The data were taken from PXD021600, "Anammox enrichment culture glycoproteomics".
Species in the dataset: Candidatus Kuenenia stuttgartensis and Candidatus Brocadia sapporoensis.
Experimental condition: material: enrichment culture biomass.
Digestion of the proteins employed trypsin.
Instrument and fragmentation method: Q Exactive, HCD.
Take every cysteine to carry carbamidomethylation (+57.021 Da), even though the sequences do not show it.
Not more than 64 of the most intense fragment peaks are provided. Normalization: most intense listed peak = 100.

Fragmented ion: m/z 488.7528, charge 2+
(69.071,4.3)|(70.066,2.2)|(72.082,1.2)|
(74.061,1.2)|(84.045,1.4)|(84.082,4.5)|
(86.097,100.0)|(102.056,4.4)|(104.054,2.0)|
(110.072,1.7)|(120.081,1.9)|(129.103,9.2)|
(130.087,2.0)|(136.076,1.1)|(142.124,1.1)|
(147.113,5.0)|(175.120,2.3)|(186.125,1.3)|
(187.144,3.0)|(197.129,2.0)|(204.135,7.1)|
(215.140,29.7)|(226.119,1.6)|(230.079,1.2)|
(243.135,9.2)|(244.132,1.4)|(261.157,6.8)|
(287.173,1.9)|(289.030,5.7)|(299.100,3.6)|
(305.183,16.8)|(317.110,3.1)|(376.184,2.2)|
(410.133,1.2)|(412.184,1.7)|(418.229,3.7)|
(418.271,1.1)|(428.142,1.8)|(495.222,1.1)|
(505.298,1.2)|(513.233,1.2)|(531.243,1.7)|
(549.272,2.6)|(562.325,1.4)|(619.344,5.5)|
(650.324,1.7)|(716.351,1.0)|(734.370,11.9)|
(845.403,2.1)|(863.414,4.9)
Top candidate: IEN(deam)GGSITGK 0.99
Mods: deamidation on N3
Formula: C40H69N11O17
Precursor mass error: +3.8 ppm
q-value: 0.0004
Observed mass: 975.491 Da
What each peak is: immonium T (74.06) | immonium E-H2O (84.05) | immonium K-NH3 (84.08) | immonium L/I (86.10) | immonium E (102.06) | y1-H2O+ (129.10) | y1-NH3+ (130.09) | y1+ (147.11) | y2-H2O+ (186.13) | y2+ (204.14) | a2+ (215.14) | int(N(deam)GG) (230.08) | b2+ (243.14) | y3-H2O+ (287.17) | y3+ (305.18) | int(N(deam)GGS) (317.11) | y4+ (418.27) | y5+ (505.30) | y6+ (562.33) | y7+ (619.34) | y8+ (734.37) | y9-H2O+ (845.40) | y9+ (863.41)